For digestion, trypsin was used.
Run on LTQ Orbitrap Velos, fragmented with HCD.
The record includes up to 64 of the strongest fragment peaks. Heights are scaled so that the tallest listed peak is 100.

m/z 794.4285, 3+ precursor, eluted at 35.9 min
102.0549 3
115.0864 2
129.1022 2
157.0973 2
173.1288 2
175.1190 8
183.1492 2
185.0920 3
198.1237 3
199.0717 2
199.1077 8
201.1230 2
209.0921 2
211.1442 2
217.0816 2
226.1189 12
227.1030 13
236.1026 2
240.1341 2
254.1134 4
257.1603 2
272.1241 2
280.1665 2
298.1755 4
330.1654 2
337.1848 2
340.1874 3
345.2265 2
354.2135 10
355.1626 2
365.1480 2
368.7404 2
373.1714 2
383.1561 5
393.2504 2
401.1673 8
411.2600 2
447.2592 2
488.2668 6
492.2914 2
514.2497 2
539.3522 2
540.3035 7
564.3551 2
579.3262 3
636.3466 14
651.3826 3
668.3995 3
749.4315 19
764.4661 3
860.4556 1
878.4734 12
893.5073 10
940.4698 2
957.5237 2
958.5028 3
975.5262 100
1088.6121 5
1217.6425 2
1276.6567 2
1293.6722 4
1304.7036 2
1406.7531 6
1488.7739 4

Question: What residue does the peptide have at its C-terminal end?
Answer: R, arginine.

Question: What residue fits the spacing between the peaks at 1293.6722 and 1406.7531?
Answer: The interval measures 113.0809 and matches leucine or isoleucine (L/I), residue mass 113.0841.

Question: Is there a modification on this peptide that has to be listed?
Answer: No.

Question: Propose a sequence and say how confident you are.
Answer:
1. PQKPLSIEPSSEIPELGSFAVR (confidence 99%)

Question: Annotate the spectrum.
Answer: 175.1190 y1, 345.2265 y3, 492.2914 y4, 579.3262 y5, 636.3466 y6, 749.4315 y7, 878.4734 y8, 975.5262 y9, 488.2668 y9^2, 1088.6121 y10, 1217.6425 y11, 1488.7739 y14, 226.1189 b2, 354.2135 b3, 564.3551 b5, 651.3826 b6, 764.4661 b7, 893.5073 b8, 447.2592 b8^2, 1293.6722 b12, 1406.7531 b13, 257.1603 y2-NH3, 860.4556 y8-H2O, 957.5237 y9-H2O, 958.5028 y9-NH3, 209.0921 b2-NH3, 337.1848 b3-NH3, 198.1237 a2, 157.0973 internal PS-CO, 173.1288 internal LS-CO, 183.1492 internal PL-CO, 185.0920 internal PS, 199.0717 internal SE-H2O, 199.1077 internal EP-CO, 201.1230 internal LS, 211.1442 internal PL, 217.0816 internal SE, 227.1030 internal EP, 254.1134 internal PSS-H2O, 272.1241 internal PSS, 280.1665 internal PLS-H2O, 298.1755 internal PLS, 330.1654 internal SIE, 340.1874 internal IEP, 401.1673 internal EPSS, 411.2600 internal PLSI, 514.2497 internal PSSEI, 540.3035 internal PLSIE, 102.0549 immonium E

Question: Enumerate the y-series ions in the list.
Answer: y1, y3, y4, y5, y6, y7, y8, y9, y10, y11 and y14.

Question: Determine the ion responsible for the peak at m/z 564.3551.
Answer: What appears at m/z 564.3551 is b5, namely the first 5 residues (PQKPL), charge 1+.

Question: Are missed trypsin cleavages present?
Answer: No.